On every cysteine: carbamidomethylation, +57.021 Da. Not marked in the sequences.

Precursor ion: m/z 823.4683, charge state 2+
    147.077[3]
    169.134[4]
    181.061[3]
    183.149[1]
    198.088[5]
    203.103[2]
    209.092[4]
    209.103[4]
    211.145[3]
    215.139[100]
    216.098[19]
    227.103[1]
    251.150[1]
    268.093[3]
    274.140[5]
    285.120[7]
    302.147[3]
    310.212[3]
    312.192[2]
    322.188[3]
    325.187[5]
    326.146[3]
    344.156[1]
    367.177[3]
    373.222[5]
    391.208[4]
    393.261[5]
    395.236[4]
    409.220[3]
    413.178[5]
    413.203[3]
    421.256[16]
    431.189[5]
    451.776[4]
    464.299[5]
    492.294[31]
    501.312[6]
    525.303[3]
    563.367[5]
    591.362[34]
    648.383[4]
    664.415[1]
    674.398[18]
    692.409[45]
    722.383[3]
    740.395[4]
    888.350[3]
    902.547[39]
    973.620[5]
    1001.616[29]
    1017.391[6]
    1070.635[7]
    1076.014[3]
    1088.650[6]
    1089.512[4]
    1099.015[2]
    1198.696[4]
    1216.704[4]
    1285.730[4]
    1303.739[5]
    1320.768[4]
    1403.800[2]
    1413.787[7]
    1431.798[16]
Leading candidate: AVIHAVTPLVSQSQPV (confidence 0.99)
Modified residues: none
Molecular formula: C74H124N20O22
Calculated mass: 1644.9199 Da
Cleavages seen: 11 of 15
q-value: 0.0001
Species: Mus musculus
Precursor neutral mass: 1644.922 Da
Peaks accounted for:
internal PL-CO 183.15
internal SQ-H2O 198.09
internal HA 209.10
internal PL 211.15
y2 215.14
internal SQ 216.10
internal IH 251.15
internal PLV 310.21
internal TPL 312.19
internal IHA 322.19
y3-H2O 325.19
internal QSQ-H2O 326.15
internal QSQ 344.16
a4 393.26
b8^2+ 395.24
internal HAVT 409.22
y4-NH3 413.20
b4 421.26
internal SQSQ 431.19
b9^2+ 451.78
a5 464.30
b5 492.29
b10^2+ 501.31
internal PLVSQ 525.30
a6 563.37
b6 591.36
a7 664.42
b7-H2O 674.40
b7 692.41
b9 902.55
a10 973.62
b10 1001.62
b11-H2O 1070.64
b11 1088.65
b12-H2O 1198.70
b12 1216.70
b13-H2O 1285.73
b13 1303.74
a14 1403.80
b14-H2O 1413.79
b14 1431.80

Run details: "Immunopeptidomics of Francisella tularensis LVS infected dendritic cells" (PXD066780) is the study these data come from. MHC-II (I-Ab) complexes were immunoprecipitated with Y-3P antibody, acid-eluted and cleaned by SCX and C18 solid-phase extraction. Bacterial pellets were lysed in SDC and digested with Lys-C/trypsin. Nano-LC C18 reversed phase with positive-mode HCD DDA on a Q Exactive. Was there a digestion step? No, the peptides were measured without protease treatment. Acquired on Q Exactive.